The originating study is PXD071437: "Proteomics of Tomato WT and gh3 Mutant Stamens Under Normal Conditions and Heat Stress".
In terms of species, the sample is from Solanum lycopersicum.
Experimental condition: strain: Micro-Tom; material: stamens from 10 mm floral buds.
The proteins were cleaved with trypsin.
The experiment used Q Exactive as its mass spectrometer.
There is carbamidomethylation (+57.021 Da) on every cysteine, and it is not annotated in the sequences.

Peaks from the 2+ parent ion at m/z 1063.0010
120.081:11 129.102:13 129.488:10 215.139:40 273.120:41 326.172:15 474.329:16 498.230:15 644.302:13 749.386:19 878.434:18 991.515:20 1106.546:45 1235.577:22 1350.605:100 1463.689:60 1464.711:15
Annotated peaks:
y11: 1350.605
y12: 1463.689
y9: 1106.546
int. TGN: 273.120
a2: 215.139
y10: 1235.577
y8: 991.515
y6: 749.386
y7: 878.434
y4: 474.329
b3-H2O: 326.172
b6-H2O: 644.302
y1-H2O: 129.102
immonium F: 120.081
Interpretation: EITGNFLDEDLECDLTLK (0.90)
Mods: only the fixed ones | Elemental formula: C91H145N21O35S | Precursor error: -2.7 ppm | Share of listed intensity explained: 92% | Backbone bonds with an ion: 8 of 17 | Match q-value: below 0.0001 | Protein match: Annexin D4-like (LOC101264862, A0A3Q7EM80)